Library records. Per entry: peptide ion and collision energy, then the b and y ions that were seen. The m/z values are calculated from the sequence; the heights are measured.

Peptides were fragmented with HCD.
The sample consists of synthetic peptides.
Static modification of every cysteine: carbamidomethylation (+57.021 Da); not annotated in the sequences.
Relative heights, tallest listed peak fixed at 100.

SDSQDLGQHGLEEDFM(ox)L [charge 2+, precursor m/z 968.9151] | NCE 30
[
- 132.10 / 2 <y1>
- 203.07 / 18 <b2>
- 279.14 / 100 <y2>
- 290.10 / 10 <b3>
- 418.16 / 5 <b4>
- 426.21 / 22 <y3>
- 533.18 / 23 <b5>
- 541.23 / 5 <y4>
- 634.28 / 5 <b12^2+>
- 646.27 / 13 <b6>
- 698.80 / 5 <b13^2+>
- 756.32 / 33 <b14^2+>
- 829.85 / 9 <b15^2+>
- 831.35 / 6 <b8>
- 903.37 / 4 <b16^2+>
- 1025.43 / 11 <b10>
- 1106.48 / 7 <y9>
- 1138.51 / 28 <b11>
- 1267.55 / 31 <b12>
- 1291.56 / 22 <y11>
- 1396.60 / 24 <b13>
- 1404.65 / 9 <y12>
- 1511.62 / 50 <b14>
- 1519.67 / 4 <y13>
- 1658.69 / 26 <b15>
]

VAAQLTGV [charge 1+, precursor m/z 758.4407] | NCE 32
[
- 118.09 / 1 <y1>
- 171.11 / 62 <b2>
- 175.11 / 8 <y2>
- 242.15 / 64 <b3>
- 276.16 / 20 <y3>
- 370.21 / 100 <b4>
- 389.24 / 15 <y4>
- 483.29 / 43 <b5>
- 517.30 / 9 <y5>
- 584.34 / 15 <b6>
- 588.34 / 3 <y6>
- 641.36 / 12 <b7>
- 659.37 / 2 <y7>
]

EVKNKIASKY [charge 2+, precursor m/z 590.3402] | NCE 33
[
- 182.08 / 13 <y1>
- 310.18 / 20 <y2>
- 397.21 / 7 <y3>
- 468.25 / 13 <y4>
- 476.28 / 26 <y8^2+>
- 499.80 / 24 <b9^2+>
- 525.82 / 14 <y9^2+>
- 581.33 / 100 <y5>
- 709.42 / 14 <y6>
- 823.47 / 20 <y7>
- 870.50 / 10 <b8>
- 951.56 / 19 <y8>
]

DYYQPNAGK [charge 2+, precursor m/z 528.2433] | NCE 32
[
- 147.11 / 1 <y1>
- 204.13 / 5 <y2>
- 275.17 / 9 <y3>
- 279.10 / 26 <b2>
- 389.21 / 6 <y4>
- 442.16 / 4 <b3>
- 486.27 / 100 <y5>
- 614.33 / 6 <y6>
- 777.39 / 23 <y7>
]

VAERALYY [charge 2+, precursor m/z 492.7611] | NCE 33
[
- 171.11 / 10 <b2>
- 182.08 / 70 <y1>
- 320.69 / 2 <b6^2+>
- 345.14 / 19 <y2>
- 456.26 / 13 <b4>
- 527.29 / 25 <b5>
- 640.38 / 100 <b6>
- 685.37 / 8 <y5>
- 803.44 / 59 <b7>
- 814.41 / 42 <y6>
- 885.45 / 63 <y7>
]

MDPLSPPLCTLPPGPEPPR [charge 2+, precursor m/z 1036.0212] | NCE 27
[
- 247.07 / 1 <b2>
- 344.13 / 4 <b3>
- 369.22 / 5 <y3>
- 457.21 / 3 <b4>
- 544.24 / 14 <b5>
- 749.39 / 2 <y7>
- 764.40 / 100 <y14^2+>
- 807.92 / 7 <y15^2+>
- 846.45 / 26 <y8>
- 912.99 / 11 <y17^2+>
- 959.53 / 2 <y9>
- 1060.58 / 2 <y10>
- 1220.61 / 3 <y11>
- 1225.60 / 3 <b11>
- 1430.75 / 5 <y13>
- 1527.80 / 25 <y14>
- 1614.83 / 4 <y15>
]

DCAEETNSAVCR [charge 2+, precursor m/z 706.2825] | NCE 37
[
- 175.12 / 37 <y1>
- 276.06 / 100 <b2>
- 335.15 / 41 <y2>
- 347.10 / 36 <b3>
- 434.22 / 24 <y3>
- 476.14 / 11 <b4>
- 505.26 / 27 <y4>
- 592.29 / 38 <y5>
- 605.19 / 2 <b5>
- 706.33 / 48 <y6>
- 807.38 / 88 <y7>
- 936.42 / 76 <y8>
- 1065.46 / 58 <y9>
- 1136.50 / 53 <y10>
]

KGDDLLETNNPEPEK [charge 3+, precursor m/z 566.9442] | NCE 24
[
- 147.11 / 8 <y1>
- 276.16 / 2 <y2>
- 300.16 / 40 <y5^2+>
- 301.15 / 1 <b3>
- 321.68 / 6 <b6^2+>
- 357.18 / 8 <y6^2+>
- 373.21 / 39 <y3>
- 386.20 / 6 <b7^2+>
- 414.20 / 3 <y7^2+>
- 416.18 / 5 <b4>
- 436.72 / 6 <b8^2+>
- 464.72 / 8 <y8^2+>
- 493.74 / 3 <b9^2+>
- 502.25 / 4 <y4>
- 529.26 / 48 <b5>
- 550.76 / 25 <b10^2+>
- 599.30 / 100 <y5>
- 642.35 / 47 <b6>
- 663.81 / 2 <b12^2+>
- 713.35 / 35 <y6>
- 771.39 / 41 <b7>
- 827.39 / 18 <y7>
- 872.44 / 15 <b8>
- 928.44 / 17 <y8>
- 986.48 / 19 <b9>
- 1057.48 / 7 <y9>
- 1100.52 / 11 <b10>
]